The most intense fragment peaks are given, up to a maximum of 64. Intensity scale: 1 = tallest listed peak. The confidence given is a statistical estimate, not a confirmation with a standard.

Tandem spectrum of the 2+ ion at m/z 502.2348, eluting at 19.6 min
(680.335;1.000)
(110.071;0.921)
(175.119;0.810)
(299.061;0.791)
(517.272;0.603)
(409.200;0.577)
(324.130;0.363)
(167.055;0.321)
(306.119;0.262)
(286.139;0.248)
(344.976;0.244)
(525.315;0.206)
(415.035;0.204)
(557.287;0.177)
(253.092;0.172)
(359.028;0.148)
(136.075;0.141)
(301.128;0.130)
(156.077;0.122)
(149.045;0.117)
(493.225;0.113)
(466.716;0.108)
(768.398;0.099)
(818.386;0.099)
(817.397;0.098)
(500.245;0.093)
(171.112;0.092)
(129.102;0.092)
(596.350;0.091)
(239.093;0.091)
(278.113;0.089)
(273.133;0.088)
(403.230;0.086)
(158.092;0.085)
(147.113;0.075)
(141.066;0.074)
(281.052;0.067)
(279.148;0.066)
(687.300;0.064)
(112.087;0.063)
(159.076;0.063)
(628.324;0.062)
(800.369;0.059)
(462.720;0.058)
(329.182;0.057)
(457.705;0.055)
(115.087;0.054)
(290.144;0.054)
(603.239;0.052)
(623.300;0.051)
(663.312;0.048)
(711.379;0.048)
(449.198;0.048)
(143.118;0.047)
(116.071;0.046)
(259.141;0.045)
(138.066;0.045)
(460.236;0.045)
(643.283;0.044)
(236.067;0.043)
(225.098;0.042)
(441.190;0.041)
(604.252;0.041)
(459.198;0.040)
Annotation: 175.119 [y1 +R] | 290.144 [y2 +D] | 403.230 [y3 +I] | 517.272 [y4 +N] | 259.141 [y4^2] | 680.335 [y5 +Y] | 817.397 [y6 +H] | 409.200 [y6^2] | 466.716 [y7^2 +D] | 324.130 [b3 +ADH] | 158.092 [y1-NH3] | 500.245 [y4-NH3] | 663.312 [y5-NH3] | 800.369 [y6-NH3] | 457.705 [y7-H2O^2] | 306.119 [b3-H2O] | 159.076 [a2] | 493.225 [prec-H2O^2] | 225.098 [internal DH-CO] | 253.092 [internal DH] | 273.133 [internal HY-CO] | 278.113 [internal YN] | 301.128 [internal HY] | 110.071 [H immonium] | 112.087 [R-NH3 immonium] | 136.075 [Y immonium]
Peptide: ADHYNIDR (firm, 99%)
Mods: none
Formula: C42H62N14O15
Monoisotopic mass: 1002.4519 Da
Explained intensity: 59%
Backbone bonds with an ion: 7 of 7
Measured neutral mass: 1002.455 Da
Cleavage: one end was not made by the enzyme

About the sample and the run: For digestion, trypsin was used. Recorded with HCD fragmentation (instrument: Q Exactive).